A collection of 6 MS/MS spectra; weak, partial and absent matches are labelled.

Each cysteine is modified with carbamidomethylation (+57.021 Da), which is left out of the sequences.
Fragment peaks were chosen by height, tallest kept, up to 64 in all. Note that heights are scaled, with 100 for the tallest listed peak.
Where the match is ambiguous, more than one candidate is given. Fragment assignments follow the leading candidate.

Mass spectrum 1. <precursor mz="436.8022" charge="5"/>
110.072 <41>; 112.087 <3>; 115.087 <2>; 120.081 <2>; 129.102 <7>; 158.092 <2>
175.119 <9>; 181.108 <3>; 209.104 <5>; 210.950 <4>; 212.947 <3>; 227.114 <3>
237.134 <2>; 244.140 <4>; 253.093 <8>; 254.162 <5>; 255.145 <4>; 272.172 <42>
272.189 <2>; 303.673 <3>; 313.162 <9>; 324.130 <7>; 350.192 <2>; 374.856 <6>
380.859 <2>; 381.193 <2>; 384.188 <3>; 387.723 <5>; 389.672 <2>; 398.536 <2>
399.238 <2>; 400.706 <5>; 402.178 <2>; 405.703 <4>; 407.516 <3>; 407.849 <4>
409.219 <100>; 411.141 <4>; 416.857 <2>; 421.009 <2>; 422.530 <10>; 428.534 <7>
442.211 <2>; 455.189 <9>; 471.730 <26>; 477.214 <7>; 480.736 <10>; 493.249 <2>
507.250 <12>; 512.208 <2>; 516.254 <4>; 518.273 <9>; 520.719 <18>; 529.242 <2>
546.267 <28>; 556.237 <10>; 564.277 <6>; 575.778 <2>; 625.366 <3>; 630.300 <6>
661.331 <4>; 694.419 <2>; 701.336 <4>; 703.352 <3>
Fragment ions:
175.119: y1
272.172: y2
564.277: y4
409.219: y6++
380.859: y9+++
244.140: b2
411.141: b3
389.672: b6++
520.719: b8++
556.237: b9++
455.189: b11+++
158.092: y1-NH3
254.162: y2-H2O
255.145: y2-NH3
384.188: y3-NH3
546.267: y4-H2O
703.352: y5-NH3
400.706: y6-NH3++
227.114: b2-NH3
313.162: b3-H3PO4
471.730: b8-H3PO4++
512.208: b8-NH3++
507.250: b9-H3PO4++
575.778: b10-H3PO4++
181.108: int AH-CO
209.104: int AH
253.093: int HD
324.130: int DAH
630.300: int PNRFD
701.336: int PNRFDA
110.072: imm. H
112.087: imm. R-NH3
120.081: imm. F
381.193: y9+++ M+1
Candidate sequences:
1. SRS[Phospho]PNRFDAHDPRYEPR (confidence 98%)
PTMs: phosphorylation on S3 | Formula: C89H135N32O31P | Matched intensity: 77% | Bonds covered: 9 of 16 | Protein match: Msx2-interacting protein (SPEN, Q96T58) | Taxon: Homo sapiens

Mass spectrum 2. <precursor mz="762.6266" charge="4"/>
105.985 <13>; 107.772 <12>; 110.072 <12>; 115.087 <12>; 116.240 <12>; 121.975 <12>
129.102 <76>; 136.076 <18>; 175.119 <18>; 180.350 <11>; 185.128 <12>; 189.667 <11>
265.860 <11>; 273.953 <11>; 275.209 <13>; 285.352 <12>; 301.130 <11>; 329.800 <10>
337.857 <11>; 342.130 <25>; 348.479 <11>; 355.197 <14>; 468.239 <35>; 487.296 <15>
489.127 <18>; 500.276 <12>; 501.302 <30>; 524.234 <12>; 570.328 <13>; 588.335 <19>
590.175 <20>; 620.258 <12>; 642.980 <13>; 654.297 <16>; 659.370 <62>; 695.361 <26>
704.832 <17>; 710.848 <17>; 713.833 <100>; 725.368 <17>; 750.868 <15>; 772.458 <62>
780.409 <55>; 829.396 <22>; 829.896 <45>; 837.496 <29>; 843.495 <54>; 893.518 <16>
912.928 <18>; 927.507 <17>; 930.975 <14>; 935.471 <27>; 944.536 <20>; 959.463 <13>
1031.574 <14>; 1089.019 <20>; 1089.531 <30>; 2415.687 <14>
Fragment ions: -
Candidate sequences: unidentified

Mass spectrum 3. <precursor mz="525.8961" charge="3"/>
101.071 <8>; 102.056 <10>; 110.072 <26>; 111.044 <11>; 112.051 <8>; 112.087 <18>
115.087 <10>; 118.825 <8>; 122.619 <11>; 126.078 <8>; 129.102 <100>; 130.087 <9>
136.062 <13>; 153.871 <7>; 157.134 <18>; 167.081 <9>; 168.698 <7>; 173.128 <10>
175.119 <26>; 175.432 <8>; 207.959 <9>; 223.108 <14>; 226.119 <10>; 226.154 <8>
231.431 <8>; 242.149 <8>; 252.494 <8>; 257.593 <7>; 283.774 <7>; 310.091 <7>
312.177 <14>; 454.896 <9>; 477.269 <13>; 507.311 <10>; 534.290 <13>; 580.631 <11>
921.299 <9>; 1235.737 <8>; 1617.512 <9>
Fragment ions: -
Candidate sequences: no reliable match

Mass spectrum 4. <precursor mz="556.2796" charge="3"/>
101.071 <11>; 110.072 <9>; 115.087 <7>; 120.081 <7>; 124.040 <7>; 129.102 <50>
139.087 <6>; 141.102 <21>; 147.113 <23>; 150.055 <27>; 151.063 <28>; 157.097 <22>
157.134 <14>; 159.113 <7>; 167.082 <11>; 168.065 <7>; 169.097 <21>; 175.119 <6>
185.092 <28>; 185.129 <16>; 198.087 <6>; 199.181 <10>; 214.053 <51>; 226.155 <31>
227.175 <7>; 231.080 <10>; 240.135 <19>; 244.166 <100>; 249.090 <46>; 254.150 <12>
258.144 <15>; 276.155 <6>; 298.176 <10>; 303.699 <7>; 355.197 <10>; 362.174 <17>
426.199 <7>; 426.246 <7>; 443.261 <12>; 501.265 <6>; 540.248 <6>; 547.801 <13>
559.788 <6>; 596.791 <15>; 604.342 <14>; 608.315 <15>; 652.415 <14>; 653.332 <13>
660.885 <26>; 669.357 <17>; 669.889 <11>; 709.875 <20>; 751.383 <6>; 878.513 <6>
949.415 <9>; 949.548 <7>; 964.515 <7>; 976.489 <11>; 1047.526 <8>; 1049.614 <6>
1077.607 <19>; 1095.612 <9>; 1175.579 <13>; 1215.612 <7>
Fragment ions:
147.113: y1
244.166: y2
443.261: y4
669.357: y6
540.248: y9++
596.791: y10++
653.332: y11++
709.875: y12++
249.090: b2
362.174: b3
129.102: y1-H2O
226.155: y2-H2O
355.197: y3-NH3
547.801: y10-H3PO4++
604.342: y11-H3PO4++
660.885: y12-H3PO4++
185.092: b2-CH4SO
231.080: b2-H2O
298.176: b3-CH4SO
426.199: int PEAQ
101.071: imm. Q
Candidate sequences:
1. TM[Oxidation]LLLSRS[Phospho]PEAQPK (confidence 75%)
2. TM[Oxidation]LLLS[Phospho]RSPEAQPK (confidence 25%)
The peaks do not settle the modification site.
Protein match: Double-stranded RNA-specific adenosine deaminase (ADAR, P55265) | Taxon: Homo sapiens

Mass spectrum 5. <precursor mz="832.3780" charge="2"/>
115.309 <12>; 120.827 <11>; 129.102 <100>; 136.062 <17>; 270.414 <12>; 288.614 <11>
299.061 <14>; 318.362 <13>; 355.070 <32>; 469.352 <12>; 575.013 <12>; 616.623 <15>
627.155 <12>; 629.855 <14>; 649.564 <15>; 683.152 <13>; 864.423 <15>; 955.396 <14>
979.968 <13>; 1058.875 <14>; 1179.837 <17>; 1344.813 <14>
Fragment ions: -
Candidate sequences: no peptide assigned

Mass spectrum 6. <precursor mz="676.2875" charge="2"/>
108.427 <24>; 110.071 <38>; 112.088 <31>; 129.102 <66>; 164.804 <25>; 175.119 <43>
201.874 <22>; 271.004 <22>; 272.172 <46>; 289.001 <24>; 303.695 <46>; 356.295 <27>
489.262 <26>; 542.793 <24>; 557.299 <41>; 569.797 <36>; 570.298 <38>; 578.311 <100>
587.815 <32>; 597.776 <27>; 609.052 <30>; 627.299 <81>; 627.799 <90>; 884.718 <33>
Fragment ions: -
Candidate sequences: no confident match

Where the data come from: The sample analysed here came from Homo sapiens. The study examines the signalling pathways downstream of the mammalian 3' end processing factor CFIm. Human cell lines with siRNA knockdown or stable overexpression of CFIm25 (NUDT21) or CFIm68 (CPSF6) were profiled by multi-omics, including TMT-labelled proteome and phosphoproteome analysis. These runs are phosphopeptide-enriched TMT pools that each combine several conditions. Data acquired on Q Exactive HF.